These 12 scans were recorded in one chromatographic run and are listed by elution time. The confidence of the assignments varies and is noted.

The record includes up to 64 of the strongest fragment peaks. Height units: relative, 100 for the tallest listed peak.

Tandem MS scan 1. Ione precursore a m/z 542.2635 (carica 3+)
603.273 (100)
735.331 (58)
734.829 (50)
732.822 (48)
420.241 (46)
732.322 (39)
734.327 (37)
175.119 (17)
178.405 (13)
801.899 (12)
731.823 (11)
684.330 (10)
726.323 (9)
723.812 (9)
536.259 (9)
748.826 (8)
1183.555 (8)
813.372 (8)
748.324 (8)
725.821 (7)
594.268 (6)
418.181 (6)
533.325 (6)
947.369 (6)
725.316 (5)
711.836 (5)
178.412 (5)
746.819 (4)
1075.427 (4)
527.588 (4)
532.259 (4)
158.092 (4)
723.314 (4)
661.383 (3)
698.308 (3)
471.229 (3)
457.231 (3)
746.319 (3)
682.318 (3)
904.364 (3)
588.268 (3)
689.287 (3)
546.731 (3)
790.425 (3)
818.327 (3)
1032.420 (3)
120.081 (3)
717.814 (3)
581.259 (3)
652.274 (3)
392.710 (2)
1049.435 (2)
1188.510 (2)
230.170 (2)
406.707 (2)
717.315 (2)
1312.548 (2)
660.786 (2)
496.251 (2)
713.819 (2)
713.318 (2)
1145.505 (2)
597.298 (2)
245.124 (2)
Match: [TMTpro]-DIQEESTFSSR and a sodium ion in place of a proton (+21.982 Da), position not fixed by the fragments [90%]
Observed mass: 1623.769 Da
Assignments: imm(F) (120.081) | y1-NH3 (158.092) | y1 (175.119) | y2-NH3 (245.124) | y7^2 (418.181) | b1 (420.241) | y4 (496.251) | b2 (533.325) | prec-H2O^3 (536.259) | y9^2 (546.731) | y10-H2O^2 (594.268) | y5 (597.298) | y10^2 (603.273) | b3 (661.383) | y6 (684.330) | b4 (790.425) | y7-NH3 (818.327) | y8-NH3 (947.369) | y9-NH3 (1075.427) | y10-NH3 (1188.510)

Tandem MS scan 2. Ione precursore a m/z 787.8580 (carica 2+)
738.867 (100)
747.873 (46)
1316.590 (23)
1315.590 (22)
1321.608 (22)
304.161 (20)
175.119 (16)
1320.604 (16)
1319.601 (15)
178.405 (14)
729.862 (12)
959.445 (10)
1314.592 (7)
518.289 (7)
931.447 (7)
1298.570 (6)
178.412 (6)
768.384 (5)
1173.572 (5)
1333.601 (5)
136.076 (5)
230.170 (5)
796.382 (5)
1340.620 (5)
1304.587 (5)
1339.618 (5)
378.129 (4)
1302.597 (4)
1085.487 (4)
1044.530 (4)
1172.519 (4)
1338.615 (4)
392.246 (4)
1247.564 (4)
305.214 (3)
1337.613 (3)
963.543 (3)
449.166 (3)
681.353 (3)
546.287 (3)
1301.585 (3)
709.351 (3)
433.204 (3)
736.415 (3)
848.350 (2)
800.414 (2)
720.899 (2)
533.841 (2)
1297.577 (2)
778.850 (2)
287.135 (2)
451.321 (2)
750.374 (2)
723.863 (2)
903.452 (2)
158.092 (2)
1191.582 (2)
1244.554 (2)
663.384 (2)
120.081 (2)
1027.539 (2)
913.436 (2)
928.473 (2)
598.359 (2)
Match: no confident match
Observed mass: 1573.701 Da

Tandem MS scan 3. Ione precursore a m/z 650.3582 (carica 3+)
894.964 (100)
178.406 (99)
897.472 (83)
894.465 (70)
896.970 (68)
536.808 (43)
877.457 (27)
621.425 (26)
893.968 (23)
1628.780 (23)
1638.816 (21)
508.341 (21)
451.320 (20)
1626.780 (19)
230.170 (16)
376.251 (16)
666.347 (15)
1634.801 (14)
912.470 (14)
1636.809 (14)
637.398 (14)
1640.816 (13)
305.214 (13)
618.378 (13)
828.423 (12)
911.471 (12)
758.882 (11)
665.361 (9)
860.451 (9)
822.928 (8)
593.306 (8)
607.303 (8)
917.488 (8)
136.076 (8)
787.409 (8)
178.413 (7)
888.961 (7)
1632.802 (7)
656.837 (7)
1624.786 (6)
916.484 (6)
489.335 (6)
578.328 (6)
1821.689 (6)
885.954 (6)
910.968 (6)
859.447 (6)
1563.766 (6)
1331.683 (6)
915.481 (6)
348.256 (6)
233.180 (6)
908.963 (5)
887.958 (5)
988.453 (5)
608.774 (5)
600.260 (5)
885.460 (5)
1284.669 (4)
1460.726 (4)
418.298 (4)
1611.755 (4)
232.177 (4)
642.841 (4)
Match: unidentified
Observed mass: 1948.053 Da

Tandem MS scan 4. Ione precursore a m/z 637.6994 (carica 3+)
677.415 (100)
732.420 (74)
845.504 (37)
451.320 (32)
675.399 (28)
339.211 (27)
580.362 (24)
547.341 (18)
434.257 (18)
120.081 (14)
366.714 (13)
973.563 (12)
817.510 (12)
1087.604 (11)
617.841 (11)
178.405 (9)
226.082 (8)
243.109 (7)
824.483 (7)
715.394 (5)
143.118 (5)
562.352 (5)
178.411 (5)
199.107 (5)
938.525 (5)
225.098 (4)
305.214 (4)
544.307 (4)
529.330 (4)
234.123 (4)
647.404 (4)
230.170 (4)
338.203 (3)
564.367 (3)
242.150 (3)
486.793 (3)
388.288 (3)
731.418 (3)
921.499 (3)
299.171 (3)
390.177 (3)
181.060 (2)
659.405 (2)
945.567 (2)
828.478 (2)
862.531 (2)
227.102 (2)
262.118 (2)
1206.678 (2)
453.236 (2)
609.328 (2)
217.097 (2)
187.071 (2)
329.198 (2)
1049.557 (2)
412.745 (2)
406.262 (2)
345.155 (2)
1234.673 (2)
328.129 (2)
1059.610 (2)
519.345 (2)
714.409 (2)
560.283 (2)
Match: [TMTpro]-ELQGLQNFPEK[TMTpro] [99%]
Observed mass: 1910.076 Da; Residues the ladder does not order: none
Assignments: imm(F) (120.081) | internal-PE-CO (199.107) | internal-PE (227.102) | internal-NF-CO (234.123) | internal-LQ (242.150) | internal-QN (243.109) | internal-NF (262.118) | internal-LQG (299.171) | cleaved tag (305.214) | y3^2 (339.211) | internal-QNF (390.177) | a1 (406.262) | y4^2 (412.745) | b1 (434.257) | y1 (451.320) | a2 (519.345) | b2-H2O (529.330) | b2 (547.341) | y2-H2O (562.352) | y2 (580.362) | a3 (647.404) | y3-H2O (659.405) | b3 (675.399) | y3 (677.415) | b4-H2O (714.409) | b4-NH3 (715.394) | b4 (732.420) | a5 (817.510) | y4 (824.483) | b5-NH3 (828.478) | b5 (845.504) | y5-NH3 (921.499) | y5 (938.525) | a6 (945.567) | b6 (973.563) | y6-NH3 (1049.557) | a7 (1059.610) | b7 (1087.604) | a8 (1206.678) | b8 (1234.673)

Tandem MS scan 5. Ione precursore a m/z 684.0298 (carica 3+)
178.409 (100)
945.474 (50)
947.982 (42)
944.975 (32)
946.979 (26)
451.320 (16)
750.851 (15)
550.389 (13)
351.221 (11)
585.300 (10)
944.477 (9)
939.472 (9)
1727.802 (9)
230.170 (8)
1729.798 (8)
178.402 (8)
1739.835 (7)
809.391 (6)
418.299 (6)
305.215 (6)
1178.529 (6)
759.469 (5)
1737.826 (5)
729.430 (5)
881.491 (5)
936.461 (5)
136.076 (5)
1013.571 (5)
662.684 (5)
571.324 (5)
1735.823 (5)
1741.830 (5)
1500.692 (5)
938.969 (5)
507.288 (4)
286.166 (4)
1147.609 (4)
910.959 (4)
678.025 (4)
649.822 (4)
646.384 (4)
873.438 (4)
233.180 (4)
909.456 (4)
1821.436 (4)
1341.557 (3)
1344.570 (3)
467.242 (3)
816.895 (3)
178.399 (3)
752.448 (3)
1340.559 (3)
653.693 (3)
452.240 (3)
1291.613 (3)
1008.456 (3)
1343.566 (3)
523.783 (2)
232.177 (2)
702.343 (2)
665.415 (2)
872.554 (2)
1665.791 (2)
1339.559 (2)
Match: [TMTpro]-LNNLIC[Carbamidomethyl]DESDVK[TMTpro] and a sodium ion in place of a proton (+21.982 Da), position not fixed by the fragments [40%]
Observed mass: 2049.068 Da
Assignments: cleaved tag (305.215) | b1 (418.299) | y1 (451.320) | y2 (550.389) | b3 (646.384) | y3 (665.415) | prec-H2O^3 (678.025) | y4 (752.448) | b4 (759.469) | y11^2 (816.895) | b5 (872.554) | y5 (881.491) | y7 (1178.529) | y8 (1291.613) | b10 (1500.692)

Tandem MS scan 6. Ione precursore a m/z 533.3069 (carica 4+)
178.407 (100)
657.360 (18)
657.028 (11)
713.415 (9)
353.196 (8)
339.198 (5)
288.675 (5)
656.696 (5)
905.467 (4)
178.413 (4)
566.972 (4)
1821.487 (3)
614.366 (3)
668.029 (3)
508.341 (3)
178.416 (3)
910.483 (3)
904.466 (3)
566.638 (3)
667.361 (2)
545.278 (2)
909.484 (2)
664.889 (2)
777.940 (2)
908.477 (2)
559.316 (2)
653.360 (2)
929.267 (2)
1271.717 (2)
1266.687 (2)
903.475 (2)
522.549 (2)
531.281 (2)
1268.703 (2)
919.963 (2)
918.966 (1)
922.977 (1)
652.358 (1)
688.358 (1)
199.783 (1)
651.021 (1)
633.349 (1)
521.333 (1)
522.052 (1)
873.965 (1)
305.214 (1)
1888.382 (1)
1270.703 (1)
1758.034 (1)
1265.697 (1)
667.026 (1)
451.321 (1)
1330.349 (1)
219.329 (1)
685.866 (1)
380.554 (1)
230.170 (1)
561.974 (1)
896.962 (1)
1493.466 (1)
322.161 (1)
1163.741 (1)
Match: no peptide assigned
Observed mass: 2129.198 Da

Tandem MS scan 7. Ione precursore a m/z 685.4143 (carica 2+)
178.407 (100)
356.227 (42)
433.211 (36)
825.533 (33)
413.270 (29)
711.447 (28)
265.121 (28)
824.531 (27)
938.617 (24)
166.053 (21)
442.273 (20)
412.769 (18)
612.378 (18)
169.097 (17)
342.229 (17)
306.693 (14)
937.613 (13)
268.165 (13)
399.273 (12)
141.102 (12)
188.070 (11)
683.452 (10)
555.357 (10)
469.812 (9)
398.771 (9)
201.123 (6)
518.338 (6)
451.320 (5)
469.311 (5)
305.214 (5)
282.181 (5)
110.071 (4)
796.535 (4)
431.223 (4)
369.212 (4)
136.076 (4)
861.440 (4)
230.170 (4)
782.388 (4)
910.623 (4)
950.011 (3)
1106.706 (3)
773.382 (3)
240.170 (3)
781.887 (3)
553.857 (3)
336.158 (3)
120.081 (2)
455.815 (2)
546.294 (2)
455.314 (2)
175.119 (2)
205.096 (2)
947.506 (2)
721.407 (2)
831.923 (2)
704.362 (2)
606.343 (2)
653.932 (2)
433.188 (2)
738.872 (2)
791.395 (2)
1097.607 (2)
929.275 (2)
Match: [TMTpro]-HLGVILPAVM[Oxidation] [99%]
Observed mass: 1368.814 Da; Residues the ladder does not order: none
Assignments: imm(H) (110.071) | y1 (166.053) | y2-CH4SO (201.123) | y2 (265.121) | internal-PAV (268.165) | internal-LPA (282.181) | cleaved tag (305.214) | y3 (336.158) | y4-CH4SO (369.212) | b5^2 (412.769) | y4 (433.211) | b1 (442.273) | b6^2 (469.311) | y5 (546.294) | b2 (555.357) | b3 (612.378) | a4 (683.452) | b4 (711.447) | a5 (796.535) | b5 (824.531) | b6 (937.613)

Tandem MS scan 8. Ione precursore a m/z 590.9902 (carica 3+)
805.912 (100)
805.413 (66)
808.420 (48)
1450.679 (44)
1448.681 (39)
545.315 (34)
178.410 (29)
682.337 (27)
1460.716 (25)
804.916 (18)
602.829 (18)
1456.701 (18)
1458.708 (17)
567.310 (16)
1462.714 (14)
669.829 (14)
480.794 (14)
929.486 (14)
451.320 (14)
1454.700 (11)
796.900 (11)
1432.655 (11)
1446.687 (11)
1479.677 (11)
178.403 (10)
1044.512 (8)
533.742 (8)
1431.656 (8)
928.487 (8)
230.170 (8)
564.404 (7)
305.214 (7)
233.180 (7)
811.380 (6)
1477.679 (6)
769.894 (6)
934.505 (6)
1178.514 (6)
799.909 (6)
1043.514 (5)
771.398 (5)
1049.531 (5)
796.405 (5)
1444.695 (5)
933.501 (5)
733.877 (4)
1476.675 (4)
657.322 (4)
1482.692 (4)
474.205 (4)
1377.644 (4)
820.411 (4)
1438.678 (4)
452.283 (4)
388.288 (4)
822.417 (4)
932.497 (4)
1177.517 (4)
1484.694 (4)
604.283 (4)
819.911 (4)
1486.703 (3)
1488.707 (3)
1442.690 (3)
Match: none found
Observed mass: 1769.949 Da

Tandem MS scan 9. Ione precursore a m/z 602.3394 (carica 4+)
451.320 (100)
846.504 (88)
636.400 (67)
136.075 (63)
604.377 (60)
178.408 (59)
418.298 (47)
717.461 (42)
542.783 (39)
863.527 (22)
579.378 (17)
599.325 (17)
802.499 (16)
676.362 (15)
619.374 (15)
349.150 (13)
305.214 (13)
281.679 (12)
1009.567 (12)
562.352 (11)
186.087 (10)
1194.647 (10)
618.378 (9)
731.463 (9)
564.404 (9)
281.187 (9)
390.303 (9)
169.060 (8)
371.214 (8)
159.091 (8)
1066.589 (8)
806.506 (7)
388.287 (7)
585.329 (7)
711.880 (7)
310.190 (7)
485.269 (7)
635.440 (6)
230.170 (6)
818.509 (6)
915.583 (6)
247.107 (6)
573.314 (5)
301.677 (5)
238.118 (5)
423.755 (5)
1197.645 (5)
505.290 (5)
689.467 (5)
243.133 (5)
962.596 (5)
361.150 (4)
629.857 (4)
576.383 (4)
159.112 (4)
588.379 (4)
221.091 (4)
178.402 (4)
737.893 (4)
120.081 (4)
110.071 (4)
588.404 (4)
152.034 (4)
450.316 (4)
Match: [TMTpro]-IWLEYGQYSVGGIGQK[TMTpro] [99%]
Observed mass: 2405.328 Da; Residues the ladder does not order: Y8-S9, G12-I13
Assignments: imm(Y) (136.075) | imm(W) (159.091) | internal-GQ (186.087) | internal-YG (221.091) | internal-LE (243.133) | y2-NH3^2 (281.679) | cleaved tag (305.214) | y3-NH3^2 (310.190) | internal-YGQ (349.150) | a1 (390.303) | b1 (418.298) | y6-NH3^2 (423.755) | y1 (451.320) | y2-NH3 (562.352) | a2 (576.383) | y2 (579.378) | b2 (604.377) | y3-NH3 (619.374) | y3 (636.400) | a3 (689.467) | b3 (717.461) | y5 (806.506) | a4 (818.509) | b4 (846.504) | y6 (863.527) | y7 (962.596) | b5 (1009.567) | b6 (1066.589) | b7 (1194.647)

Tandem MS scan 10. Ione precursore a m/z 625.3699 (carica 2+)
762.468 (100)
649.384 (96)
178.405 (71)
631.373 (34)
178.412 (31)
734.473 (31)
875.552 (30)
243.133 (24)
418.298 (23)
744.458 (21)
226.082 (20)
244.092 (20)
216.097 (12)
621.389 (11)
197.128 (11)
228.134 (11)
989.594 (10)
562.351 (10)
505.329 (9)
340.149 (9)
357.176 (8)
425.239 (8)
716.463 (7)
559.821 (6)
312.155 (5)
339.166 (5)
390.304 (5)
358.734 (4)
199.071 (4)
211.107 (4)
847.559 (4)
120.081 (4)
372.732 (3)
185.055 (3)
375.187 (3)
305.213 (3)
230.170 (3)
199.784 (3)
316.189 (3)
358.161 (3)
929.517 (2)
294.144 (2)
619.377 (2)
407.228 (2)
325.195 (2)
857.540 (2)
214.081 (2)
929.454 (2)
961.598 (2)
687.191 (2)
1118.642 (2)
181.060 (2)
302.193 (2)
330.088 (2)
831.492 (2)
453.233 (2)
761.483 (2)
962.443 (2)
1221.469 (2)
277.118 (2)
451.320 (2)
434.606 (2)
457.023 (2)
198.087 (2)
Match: [TMTpro]-ISGSILNEL [99%]
Observed mass: 1248.725 Da; Residues the ladder does not order: none
Assignments: internal-NE-CO (216.097) | internal-NE-H2O (226.082) | internal-LN (228.134) | y2-H2O (243.133) | internal-NE (244.092) | cleaved tag (305.213) | y3-H2O (357.176) | y3-NH3 (358.161) | y3 (375.187) | a1 (390.304) | b1 (418.298) | b2 (505.329) | b3 (562.351) | a4 (621.389) | b4-H2O (631.373) | b4 (649.384) | a5 (734.473) | b5-H2O (744.458) | b5 (762.468) | a6 (847.559) | b6-H2O (857.540) | b6 (875.552) | a7 (961.598) | b7 (989.594) | b8 (1118.642)

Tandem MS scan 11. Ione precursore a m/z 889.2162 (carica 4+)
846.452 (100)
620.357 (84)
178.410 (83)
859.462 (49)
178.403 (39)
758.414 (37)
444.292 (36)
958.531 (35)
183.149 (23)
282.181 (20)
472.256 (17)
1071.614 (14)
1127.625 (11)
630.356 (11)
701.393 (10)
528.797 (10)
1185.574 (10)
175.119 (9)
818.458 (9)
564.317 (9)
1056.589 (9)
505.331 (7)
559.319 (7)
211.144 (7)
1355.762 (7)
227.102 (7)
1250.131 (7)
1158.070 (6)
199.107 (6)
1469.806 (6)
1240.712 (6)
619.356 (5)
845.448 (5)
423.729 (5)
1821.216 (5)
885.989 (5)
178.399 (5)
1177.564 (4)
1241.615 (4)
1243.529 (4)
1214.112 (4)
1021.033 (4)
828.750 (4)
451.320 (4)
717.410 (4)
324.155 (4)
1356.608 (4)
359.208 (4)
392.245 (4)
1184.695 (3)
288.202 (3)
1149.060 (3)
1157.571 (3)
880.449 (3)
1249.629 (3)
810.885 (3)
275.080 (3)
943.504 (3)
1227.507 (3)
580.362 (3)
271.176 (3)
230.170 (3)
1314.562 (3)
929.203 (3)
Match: [TMTpro]-SLDPEPIAINC[Carbamidomethyl]TAFNHNGNLLVTGAADGVIR [99%]
Observed mass: 3552.836 Da; Residues the ladder does not order: N10-H16, G18-N19, G28-V29
Assignments: y1 (175.119) | internal-PI-CO (183.149) | internal-PE-CO (199.107) | internal-PI (211.144) | internal-PE (227.102) | y2-NH3 (271.176) | internal-NC[Carbamidomethyl] (275.080) | internal-PIA (282.181) | y2 (288.202) | internal-PEP (324.155) | b1 (392.245) | y4 (444.292) | b2 (505.331) | y5 (559.319) | b3 (620.357) | y6 (630.356) | y7 (701.393) | b4 (717.410) | y8 (758.414) | a5 (818.458) | b5 (846.452) | y9 (859.462) | b6 (943.504) | y10 (958.531) | b7 (1056.589) | y11 (1071.614) | b8 (1127.625) | y22-NH3^2 (1149.060) | y22^2 (1157.571) | y22^2+i (1158.070) | y12 (1184.695) | b19^2 (1185.574) | y23^2 (1214.112) | b9 (1240.712) | y24^2 (1249.629) | y24^2+i (1250.131) | y14 (1355.762) | y15 (1469.806)

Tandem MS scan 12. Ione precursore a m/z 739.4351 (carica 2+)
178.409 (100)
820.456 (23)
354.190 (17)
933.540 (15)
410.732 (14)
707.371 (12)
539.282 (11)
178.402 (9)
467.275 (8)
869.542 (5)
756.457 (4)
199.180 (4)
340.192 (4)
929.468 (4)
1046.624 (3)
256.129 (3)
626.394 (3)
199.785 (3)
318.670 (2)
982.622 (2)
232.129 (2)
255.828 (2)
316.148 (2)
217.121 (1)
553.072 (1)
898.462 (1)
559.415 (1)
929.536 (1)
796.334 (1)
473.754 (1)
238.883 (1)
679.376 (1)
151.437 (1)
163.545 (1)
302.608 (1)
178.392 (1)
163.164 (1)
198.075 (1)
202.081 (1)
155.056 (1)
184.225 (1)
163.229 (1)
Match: [TMTpro]-SM[Oxidation]PALIIISNV [99%]
Observed mass: 1476.856 Da; Residues the ladder does not order: S1-M2, P3-A4, I8-S9, N10-V11
Assignments: y2 (232.129) | b2 (539.282) | a4 (679.376) | b4 (707.371) | b5-CH4SO (756.457) | b5 (820.456) | b6-CH4SO (869.542) | b6 (933.540) | b7-CH4SO (982.622) | b7 (1046.624)

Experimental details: Sample organism: Homo sapiens. The protein sample was treated with trypsin for digestion. Mass spectrometer: Orbitrap Fusion Lumos. Fragmentation method: HCD.